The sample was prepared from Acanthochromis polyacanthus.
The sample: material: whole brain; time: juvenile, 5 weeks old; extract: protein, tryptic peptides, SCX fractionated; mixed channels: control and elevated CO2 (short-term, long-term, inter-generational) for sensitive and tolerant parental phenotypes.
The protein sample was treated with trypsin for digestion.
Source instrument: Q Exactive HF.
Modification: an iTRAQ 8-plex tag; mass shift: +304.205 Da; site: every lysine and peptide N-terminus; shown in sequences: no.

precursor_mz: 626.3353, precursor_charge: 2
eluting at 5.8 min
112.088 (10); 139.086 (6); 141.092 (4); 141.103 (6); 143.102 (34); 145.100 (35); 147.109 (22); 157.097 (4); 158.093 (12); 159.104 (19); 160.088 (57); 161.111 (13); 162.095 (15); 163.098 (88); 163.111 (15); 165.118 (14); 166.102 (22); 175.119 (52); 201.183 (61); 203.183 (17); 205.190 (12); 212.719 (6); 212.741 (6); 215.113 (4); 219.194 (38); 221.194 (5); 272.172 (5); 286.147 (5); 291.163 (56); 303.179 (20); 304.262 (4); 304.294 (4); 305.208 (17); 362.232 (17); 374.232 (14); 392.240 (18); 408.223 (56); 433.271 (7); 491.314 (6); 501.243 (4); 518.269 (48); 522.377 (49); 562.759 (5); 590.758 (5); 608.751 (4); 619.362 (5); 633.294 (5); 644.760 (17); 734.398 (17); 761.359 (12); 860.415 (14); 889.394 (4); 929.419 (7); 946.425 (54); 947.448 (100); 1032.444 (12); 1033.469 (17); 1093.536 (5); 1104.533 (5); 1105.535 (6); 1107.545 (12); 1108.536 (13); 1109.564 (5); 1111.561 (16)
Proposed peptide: SVQDQSQR - near certain, 99%
Modified residues: only the fixed ones | Monoisotopic mass: 1250.6522 Da | Error: +3.1 ppm | Share of listed intensity explained: 18% | Cleavages seen: 6 of 7 | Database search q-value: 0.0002 | Observed mass: 1250.656 Da | Order not fixed by the main ion series: Q5-S6
Annotated peaks: y1 at 175.119 | y2 at 303.179 | y4 at 518.269 | y5 at 633.294 | y6 at 761.359 | y7 at 860.415 | b1 at 392.240 | b2 at 491.314 | b3 at 619.362 | b4 at 734.398 | y1-NH3 at 158.093 | y2-NH3 at 286.147 | y4-NH3 at 501.243 | immonium R-NH3 at 112.088